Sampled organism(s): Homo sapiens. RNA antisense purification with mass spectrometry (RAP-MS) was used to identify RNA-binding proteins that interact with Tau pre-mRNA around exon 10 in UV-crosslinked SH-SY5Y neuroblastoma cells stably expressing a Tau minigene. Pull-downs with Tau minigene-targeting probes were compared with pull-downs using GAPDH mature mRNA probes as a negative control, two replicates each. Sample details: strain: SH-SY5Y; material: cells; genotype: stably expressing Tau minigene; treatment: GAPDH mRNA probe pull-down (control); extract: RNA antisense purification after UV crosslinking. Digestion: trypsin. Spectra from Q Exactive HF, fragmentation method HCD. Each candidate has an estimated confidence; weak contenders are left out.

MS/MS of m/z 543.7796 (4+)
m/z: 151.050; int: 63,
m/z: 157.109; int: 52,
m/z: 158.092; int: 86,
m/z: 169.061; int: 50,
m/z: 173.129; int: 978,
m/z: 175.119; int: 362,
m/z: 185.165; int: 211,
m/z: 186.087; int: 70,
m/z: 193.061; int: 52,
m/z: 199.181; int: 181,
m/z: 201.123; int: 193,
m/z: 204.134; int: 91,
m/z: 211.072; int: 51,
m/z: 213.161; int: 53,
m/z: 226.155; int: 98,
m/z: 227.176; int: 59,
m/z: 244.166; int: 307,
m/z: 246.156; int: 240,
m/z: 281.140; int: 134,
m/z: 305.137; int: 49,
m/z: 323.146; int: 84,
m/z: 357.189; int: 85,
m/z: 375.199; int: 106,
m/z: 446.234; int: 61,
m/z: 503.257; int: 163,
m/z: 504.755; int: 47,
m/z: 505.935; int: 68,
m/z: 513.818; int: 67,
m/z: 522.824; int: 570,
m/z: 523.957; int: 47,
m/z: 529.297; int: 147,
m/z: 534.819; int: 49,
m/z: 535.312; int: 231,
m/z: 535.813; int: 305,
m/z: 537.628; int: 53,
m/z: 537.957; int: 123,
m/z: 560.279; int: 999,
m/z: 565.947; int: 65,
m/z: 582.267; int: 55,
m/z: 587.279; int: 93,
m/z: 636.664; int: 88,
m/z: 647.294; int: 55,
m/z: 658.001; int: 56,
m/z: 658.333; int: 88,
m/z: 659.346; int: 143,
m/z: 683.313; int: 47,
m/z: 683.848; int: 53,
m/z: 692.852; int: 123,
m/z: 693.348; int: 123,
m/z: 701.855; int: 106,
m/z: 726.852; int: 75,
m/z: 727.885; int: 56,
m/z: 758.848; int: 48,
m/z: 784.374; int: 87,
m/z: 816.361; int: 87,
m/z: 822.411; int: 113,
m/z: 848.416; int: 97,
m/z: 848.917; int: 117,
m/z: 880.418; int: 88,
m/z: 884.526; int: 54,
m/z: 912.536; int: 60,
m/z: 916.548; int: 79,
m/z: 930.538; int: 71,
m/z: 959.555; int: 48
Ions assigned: y2 +PK (244.166), y12 2+ (758.848), y13 2+ +D (816.361), y14 2+ +K (880.418), y14 3+ (587.279), y16 3+ +LV (658.001), b2 +SI (201.123), b13 3+ (503.257), y2-H2O (226.155), y12-CH4SO 2+ (726.852), y13-CH4SO 2+ (784.374), y14-CH4SO 2+ (848.416), a2 (173.129), y16 3+ isotope (658.333), y14-CH4SO 2+ isotope (848.917)
First choice: SILVKDTQAM[Oxidation]KEM[Oxidation]HFHPK, probability 90%
Modified residues: oxidation on M10 and oxidation on M13 | Molecular formula: C95H154N26O28S2 | Precursor error: +1.2 ppm | Explained intensity: 29% | Cleavages seen: 6 of 17 | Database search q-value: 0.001 | Protein: Pyruvate carboxylase, mitochondrial (PC, P11498) | Neutral mass: 2171.089 Da | Order taken from the database: S1-I2, L3-V4, T7-M13, H14-H16, P17-K18